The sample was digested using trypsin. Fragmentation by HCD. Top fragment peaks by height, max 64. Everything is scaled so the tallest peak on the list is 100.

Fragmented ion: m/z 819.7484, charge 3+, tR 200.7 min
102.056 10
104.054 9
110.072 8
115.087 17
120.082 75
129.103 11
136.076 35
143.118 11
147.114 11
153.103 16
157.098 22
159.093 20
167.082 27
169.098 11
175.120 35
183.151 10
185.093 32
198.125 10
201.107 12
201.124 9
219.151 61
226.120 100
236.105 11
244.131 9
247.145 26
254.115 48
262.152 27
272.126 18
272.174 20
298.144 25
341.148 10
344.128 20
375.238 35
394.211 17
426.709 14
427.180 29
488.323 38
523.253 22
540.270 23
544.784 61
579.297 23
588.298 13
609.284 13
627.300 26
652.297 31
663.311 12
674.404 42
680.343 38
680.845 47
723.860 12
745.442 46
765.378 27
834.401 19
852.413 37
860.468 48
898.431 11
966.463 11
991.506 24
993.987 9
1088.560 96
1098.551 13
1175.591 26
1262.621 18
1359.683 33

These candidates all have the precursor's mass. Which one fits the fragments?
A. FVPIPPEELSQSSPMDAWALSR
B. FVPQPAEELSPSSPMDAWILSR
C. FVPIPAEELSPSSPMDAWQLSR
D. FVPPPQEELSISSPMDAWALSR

B: FVPQPAEELSPSSPMDAWILSR. The counts of b and y ions that match are 4 for A, 19 for B, 5 for C and 4 for D.

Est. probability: 99%
Peak annotations:
- 175.120: y1+
- 262.152: y2+
- 375.238: y3+
- 488.323: y4+
- 674.404: y5+
- 745.442: y6+
- 860.468: y7+
- 991.506: y8+
- 1088.560: y9+
- 544.784: y9++
- 1175.591: y10+
- 588.298: y10++
- 1262.621: y11+
- 1359.683: y12+
- 680.343: y12++
- 723.860: y13++
- 247.145: b2+
- 898.431: b8+
- 1098.551: b10+
- 579.297: y10-H2O++
- 219.151: a2+
- 157.098: SP-CO internal
- 167.082: SP-H2O internal
- 169.098: PA internal
- 185.093: SP internal
- 198.125: PQ-CO internal
- 201.124: LS internal
- 226.120: PQ internal
- 254.115: SPS-H2O internal
- 272.126: SPS internal
- 298.144: PAE internal
- 344.128: PMD internal
- 394.211: PQPA internal
- 523.253: PQPAE internal
- 540.270: PAEEL internal
- 627.300: PAEELS internal
- 652.297: PQPAEE internal
- 102.056: Imm-E
- 104.054: Imm-M
- 120.082: Imm-F
- 159.093: Imm-W
- 680.845: y12++ iso1